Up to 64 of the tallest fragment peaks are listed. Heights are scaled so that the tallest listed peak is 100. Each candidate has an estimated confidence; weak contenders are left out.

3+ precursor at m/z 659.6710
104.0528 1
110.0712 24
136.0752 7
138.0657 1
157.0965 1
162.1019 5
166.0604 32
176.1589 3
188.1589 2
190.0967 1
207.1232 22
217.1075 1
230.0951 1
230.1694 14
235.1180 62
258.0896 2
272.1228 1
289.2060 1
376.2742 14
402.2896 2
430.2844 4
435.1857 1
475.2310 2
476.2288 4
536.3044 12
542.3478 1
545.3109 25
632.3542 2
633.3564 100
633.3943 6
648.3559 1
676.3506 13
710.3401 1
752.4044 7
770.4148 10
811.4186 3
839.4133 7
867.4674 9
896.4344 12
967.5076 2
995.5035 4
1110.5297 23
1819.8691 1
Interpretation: [TMT6plex]-SLDMYGVDPHPC[Carbamidomethyl]K[TMT6plex]
Confidence: 99%
Calculated monoisotopic mass: 1975.9901 Da
Explained intensity: 86%
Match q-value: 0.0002
From protein: FERM domain-containing protein (NEMVEDRAFT_v1g126053, A7SPH7)
Taxon: Nematostella vectensis
Measured neutral mass: 1975.991 Da
Matched peaks:
104.0528,imm. M
110.0712,imm. H
136.0752,imm. Y
157.0965,internal GV
207.1232,internal PH-28
230.0951,internal PC[Carbamidomethyl]-28
230.1694,cleaved tag
235.1180,internal PH
258.0896,internal PC[Carbamidomethyl]
272.1228,internal GVD
289.2060,a1
376.2742,y1
402.2896,a2
430.2844,b2
435.1857,internal YGVD
536.3044,y2
545.3109,b3
633.3564,y3
648.3559,a4
676.3506,b4
752.4044,y4-18
770.4148,y4
811.4186,a5
839.4133,b5
867.4674,y5
896.4344,b6
967.5076,a7
995.5035,b7
1110.5297,b8

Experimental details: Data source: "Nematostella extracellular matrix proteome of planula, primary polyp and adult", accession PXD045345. Sample origin: Nematostella vectensis. Conditions of this sample: material: decellularized mesoglea (extracellular matrix). Digestion protease: trypsin. MS/MS acquired on Q Exactive.